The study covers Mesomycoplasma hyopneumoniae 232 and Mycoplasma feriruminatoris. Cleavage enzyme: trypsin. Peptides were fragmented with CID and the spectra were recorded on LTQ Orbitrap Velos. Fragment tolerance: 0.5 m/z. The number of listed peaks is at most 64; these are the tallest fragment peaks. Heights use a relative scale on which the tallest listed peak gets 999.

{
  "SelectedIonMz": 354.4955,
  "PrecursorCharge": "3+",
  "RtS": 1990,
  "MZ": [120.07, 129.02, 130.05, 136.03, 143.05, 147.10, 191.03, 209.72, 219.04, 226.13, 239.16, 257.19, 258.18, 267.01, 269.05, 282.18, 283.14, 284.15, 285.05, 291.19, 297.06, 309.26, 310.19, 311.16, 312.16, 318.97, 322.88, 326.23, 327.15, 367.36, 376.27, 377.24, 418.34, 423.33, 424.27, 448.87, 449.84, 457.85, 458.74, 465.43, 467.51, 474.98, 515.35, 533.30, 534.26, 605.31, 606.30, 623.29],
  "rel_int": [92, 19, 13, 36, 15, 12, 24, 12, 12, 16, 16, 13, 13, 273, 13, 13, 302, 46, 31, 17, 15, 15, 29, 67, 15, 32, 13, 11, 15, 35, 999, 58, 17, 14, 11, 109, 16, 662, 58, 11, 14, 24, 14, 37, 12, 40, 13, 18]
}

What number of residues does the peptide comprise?
Residues: 8.

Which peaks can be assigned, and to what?
120.07: imm F; 136.03: imm Y; 267.01: y4^2+; 283.14: a2; 311.16: b2; 367.36: y6-H2O^2+; 376.27: y6^2+; 448.87: y7-H2O^2+; 457.85: y7^2+; 533.30: y4; 534.26: y4 M+1

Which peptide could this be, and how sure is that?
{"FYSMDRDK": 0.95}

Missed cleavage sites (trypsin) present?
1: after R6.

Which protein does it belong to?
2,3-bisphosphoglycerate-independent phosphoglycerate mutase (gpmI, Q5ZZU2, Mesomycoplasma hyopneumoniae), residues 192 to 199.

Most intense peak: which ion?
m/z 376.27 is y6^2+: the last 6 residues (SMDRDK), charge 2+.